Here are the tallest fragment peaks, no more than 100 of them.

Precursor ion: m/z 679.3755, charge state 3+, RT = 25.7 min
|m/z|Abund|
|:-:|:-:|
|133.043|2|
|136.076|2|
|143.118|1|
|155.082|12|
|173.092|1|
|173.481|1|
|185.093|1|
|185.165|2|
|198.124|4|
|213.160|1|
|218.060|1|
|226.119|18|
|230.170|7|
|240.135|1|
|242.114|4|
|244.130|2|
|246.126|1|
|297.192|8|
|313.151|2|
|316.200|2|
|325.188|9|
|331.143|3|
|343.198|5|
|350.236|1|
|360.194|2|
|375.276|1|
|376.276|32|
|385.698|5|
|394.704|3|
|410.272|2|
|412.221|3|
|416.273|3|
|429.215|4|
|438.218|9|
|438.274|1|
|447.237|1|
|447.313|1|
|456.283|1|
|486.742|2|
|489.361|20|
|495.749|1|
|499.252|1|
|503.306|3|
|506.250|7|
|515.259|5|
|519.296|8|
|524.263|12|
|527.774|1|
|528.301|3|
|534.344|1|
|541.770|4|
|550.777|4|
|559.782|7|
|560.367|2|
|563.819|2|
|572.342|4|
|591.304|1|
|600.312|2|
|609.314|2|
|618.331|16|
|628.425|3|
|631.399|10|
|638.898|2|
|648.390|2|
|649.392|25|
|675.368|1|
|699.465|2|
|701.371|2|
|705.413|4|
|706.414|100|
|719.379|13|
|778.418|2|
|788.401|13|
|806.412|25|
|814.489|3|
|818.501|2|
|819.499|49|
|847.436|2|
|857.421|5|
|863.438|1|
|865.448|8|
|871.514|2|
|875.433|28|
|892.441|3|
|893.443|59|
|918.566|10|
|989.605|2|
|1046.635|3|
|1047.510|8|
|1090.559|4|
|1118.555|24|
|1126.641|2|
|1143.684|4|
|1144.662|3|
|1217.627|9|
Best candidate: [+229.1629]-SVSDTSSPGAVLGC[+57.0215]LK[+229.1629] (confidence 0.99)
Mods: a TMT 6/10/11-plex tag on the N-terminus, carbamidomethylation on C14 and a TMT 6/10/11-plex tag on K16
Monoisotopic mass: 2035.1025 Da
Mass error: +1.0 ppm
Matched intensity: 75%
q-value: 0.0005
Order not fixed by the main ion series: S1-V2
Marked peaks: 133.043 imm. C(cam) | 155.082 internal PG | 185.093 internal SP | 185.165 internal VL-CO | 213.160 internal VL | 218.060 internal GC[+57.0215] | 226.119 internal PGA | 230.170 whole tag | 242.114 internal SPG | 313.151 internal SPGA | 325.188 internal PGAV | 331.143 internal LGC[+57.0215] | 376.276 y1+ | 416.273 b2+ | 438.274 internal PGAVL | 489.361 y2+ | 503.306 b3+ | 572.342 y9++ | 618.331 b4+ | 649.392 y3+ | 701.371 b5-H2O+ | 706.414 y4+ | 719.379 b5+ | 778.418 a6+ | 788.401 b6-H2O+ | 806.412 b6+ | 819.499 y5+ | 865.448 a7+ | 875.433 b7-H2O+ | 893.443 b7+ | 918.566 y6+ | 989.605 y7+ | 1046.635 y8+ | 1047.510 b9+ | 1090.559 a10+ | 1118.555 b10+ | 1143.684 y9+ | 1217.627 b11+

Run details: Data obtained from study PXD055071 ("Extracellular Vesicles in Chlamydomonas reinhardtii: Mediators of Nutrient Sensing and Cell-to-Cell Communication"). Sample: Chlamydomonas reinhardtii. The sample: material: extracellular vesicles from culture medium. Cleavage enzyme: trypsin. Run on Orbitrap Fusion, fragmented with HCD.